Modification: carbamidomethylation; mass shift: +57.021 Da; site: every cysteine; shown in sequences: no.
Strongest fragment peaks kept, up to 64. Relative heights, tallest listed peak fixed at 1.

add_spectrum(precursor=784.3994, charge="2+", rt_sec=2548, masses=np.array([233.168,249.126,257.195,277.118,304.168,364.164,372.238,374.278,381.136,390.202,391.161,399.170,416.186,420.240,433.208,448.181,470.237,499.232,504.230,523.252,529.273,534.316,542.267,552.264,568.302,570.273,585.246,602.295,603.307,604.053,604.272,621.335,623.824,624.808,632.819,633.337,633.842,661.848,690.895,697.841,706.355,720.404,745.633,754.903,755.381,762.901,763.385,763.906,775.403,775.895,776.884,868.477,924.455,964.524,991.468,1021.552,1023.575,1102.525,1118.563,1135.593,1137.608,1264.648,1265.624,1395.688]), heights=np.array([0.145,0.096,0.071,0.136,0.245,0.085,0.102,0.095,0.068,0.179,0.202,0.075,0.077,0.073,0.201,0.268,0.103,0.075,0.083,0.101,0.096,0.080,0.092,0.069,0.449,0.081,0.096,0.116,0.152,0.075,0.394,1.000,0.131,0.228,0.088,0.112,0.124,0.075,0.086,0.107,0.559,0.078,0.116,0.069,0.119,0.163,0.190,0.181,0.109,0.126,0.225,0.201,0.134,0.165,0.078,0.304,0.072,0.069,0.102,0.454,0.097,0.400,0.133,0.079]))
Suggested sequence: (carb)-IFENGPFVSCVKK
How sure: probable, 90%
Alternative assignments: none close
PTMs: carbamylation on the N-terminus
Error: -1.4 ppm
Bonds covered: 9 of 12
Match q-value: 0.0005
Observed mass: 1566.784 Da
Order not fixed by the main ion series: P6-F7, V11-K13
Fragment annotation: 621.335 y5; 706.355 y12(2+); 1135.593 y10; 568.302 y10(2+); 1264.648 y11; 604.272 b5; 1021.552 y9; 448.181 internal FENG; 304.168 b2; 391.161 internal FEN; 433.208 b3; 964.524 y8; 277.118 internal FE; 623.824 y11-18(2+); 775.895 parent-17(2+); 775.403 parent-18(2+); 697.841 y12-17(2+); 1118.563 y10-17; 374.278 y3; 632.819 y11(2+); 534.316 y4; 720.404 y6; 257.195 y2-18

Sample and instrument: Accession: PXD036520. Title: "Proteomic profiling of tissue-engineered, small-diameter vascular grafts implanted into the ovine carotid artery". Taxonomy: Ovis aries. The peptides result from digestion with trypsin. Recorded on timsTOF Pro.